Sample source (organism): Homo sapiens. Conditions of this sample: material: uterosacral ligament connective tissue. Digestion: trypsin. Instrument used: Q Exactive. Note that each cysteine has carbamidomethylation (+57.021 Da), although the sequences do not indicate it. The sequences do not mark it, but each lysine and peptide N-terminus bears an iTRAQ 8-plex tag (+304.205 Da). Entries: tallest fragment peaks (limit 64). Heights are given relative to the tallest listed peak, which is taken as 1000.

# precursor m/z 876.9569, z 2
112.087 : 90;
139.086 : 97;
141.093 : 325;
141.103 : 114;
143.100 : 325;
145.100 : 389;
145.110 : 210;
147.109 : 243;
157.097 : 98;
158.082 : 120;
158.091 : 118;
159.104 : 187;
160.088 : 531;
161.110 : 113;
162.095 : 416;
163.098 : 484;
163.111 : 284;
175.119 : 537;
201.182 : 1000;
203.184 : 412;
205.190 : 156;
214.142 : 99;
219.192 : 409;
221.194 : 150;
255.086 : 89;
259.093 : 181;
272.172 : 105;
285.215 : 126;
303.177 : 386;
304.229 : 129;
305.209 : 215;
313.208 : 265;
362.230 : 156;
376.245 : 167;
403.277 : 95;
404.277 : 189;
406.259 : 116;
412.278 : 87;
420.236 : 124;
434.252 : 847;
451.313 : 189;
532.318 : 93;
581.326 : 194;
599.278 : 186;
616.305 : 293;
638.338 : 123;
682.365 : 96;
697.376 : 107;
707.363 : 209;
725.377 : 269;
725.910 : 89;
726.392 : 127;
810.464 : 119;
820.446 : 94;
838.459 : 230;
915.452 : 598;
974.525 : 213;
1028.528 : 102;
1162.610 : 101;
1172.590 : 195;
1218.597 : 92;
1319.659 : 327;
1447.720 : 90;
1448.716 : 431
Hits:
* EFGSLPTTPSEQR, near certain, 99%
Mods: only the fixed ones
Formula: C69[13C]7H121N20[15N]O26
Calculated monoisotopic mass: 1751.8997 Da
Error: -0.2 ppm
Matched intensity: 33%
Cleavages seen: 7 of 12
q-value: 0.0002
Precursor neutral mass: 1751.899 Da
Fragment annotation: 175.119 (y1 +R); 303.177 (y2 +Q); 616.305 (y5 +PSE); 915.452 (y8 +PTT); 1028.528 (y9 +L); 1172.590 (y11 +GS); 1319.659 (y12 +F); 434.252 (b1 +E); 581.326 (b2 +F); 725.377 (b4 +GS); 838.459 (b5 +L); 158.091 (y1-NH3); 599.278 (y5-NH3); 707.363 (b4-H2O); 820.446 (b5-H2O); 406.259 (a1); 810.464 (a5); 112.087 (immonium R-NH3)